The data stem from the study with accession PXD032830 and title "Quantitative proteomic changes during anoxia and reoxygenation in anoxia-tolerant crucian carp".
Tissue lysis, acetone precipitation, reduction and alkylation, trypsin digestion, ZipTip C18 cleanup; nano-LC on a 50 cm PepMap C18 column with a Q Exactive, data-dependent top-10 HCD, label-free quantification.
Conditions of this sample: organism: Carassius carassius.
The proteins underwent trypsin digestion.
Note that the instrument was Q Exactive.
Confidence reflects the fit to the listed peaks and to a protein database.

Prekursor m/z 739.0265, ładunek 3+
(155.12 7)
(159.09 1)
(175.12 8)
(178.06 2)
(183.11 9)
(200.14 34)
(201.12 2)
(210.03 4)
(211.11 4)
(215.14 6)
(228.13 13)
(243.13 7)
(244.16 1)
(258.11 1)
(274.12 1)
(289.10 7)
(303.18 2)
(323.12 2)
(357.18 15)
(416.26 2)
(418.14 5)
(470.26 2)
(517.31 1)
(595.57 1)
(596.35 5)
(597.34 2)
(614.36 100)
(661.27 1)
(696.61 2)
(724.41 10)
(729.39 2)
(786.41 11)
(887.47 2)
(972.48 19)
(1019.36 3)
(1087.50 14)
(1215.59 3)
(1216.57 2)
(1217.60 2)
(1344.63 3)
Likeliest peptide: NIELIC[Carbamidomethyl]QEKDGEGDPTLQR
Confidence: near certain
Molecular formula: C91H151N27O35S | Precursor error: -0.4 ppm | Bonds covered: 14 of 18 | Observed mass: 2214.058 Da | Residues whose order the peaks leave open: N1-I2, I5-Q7, G11-E12
What each peak is:
175.12: y1+
200.14: a2+
211.11: b2-NH3+
215.14: TL internal
228.13: b2+
243.13: IE internal
258.11: QE internal
274.12: IC[Carbamidomethyl] internal
289.10: C[Carbamidomethyl]Q internal
303.18: y2+
357.18: b3+
416.26: y3+
418.14: C[Carbamidomethyl]QE internal
470.26: b4+
517.31: y4+
596.35: y5-H2O+
597.34: y5-NH3+
614.36: y5+
729.39: y6+
786.41: y7+
972.48: y9+
1087.50: y10+
1215.59: y11+
1344.63: y12+